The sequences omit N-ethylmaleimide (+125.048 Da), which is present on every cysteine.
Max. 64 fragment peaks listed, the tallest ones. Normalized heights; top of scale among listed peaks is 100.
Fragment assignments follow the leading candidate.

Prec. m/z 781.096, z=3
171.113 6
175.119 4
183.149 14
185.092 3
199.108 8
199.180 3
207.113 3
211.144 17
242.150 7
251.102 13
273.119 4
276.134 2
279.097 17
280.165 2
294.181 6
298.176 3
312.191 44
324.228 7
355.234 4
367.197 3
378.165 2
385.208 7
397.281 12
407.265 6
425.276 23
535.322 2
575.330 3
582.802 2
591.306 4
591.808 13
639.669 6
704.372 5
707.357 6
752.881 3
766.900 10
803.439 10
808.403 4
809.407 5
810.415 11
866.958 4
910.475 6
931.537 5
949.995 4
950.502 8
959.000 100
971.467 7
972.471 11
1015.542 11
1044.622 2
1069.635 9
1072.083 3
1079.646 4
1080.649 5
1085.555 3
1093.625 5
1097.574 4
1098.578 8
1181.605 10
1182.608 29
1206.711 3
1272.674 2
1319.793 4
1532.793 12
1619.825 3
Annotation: 171.113 = a2 | 175.119 = y1 | 183.149 = int(PL-CO) | 185.092 = int(PS) | 199.108 = b2 | 211.144 = int(PL) | 280.165 = int(LPS-H2O) | 294.181 = b3-H2O | 298.176 = int(LPS) | 312.191 = b3 | 324.228 = int(PLL) | 385.208 = int(PSLS) | 397.281 = a4 | 407.265 = b4-H2O | 425.276 = b4 | 575.330 = y4 | 704.372 = y5 | 766.900 = y11^2+ | 803.439 = y6 | 810.415 = y12^2+ | 866.958 = y13^2+ | 910.475 = y14^2+ | 931.537 = y7 | 949.995 = y15-H2O^2+ | 950.502 = y15-H2O^2+ M+1 | 959.000 = y15^2+ | 1015.542 = y16^2+ | 1044.622 = y8 | 1072.083 = y17^2+ | 1272.674 = y9 | 1532.793 = y11 | 1619.825 = y12
Peptide: TPLLPSLSPYCLKVETWLR (very strong, 99%)
Mods: only the fixed ones; Bonds covered: 14 of 18; Source protein: Failed axon connections (fax, Q95RI5); Position in protein: 114-132; Organism: Drosophila melanogaster; Order not fixed by the main ion series: T1-P2, P9-Y10, T16-L18

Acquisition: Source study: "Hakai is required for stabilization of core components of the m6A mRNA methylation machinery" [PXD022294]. organism=Drosophila melanogaster. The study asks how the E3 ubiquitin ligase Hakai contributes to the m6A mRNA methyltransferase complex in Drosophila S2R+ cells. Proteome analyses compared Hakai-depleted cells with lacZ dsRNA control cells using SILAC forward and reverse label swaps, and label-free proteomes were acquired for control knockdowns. Experimental condition: strain: S2R+; material: cells; silac mix: Hakai knockdown (heavy) vs lacZ control knockdown (light), forward. The protease used was trypsin. MS/MS on Q Exactive Plus, fragmentation by HCD.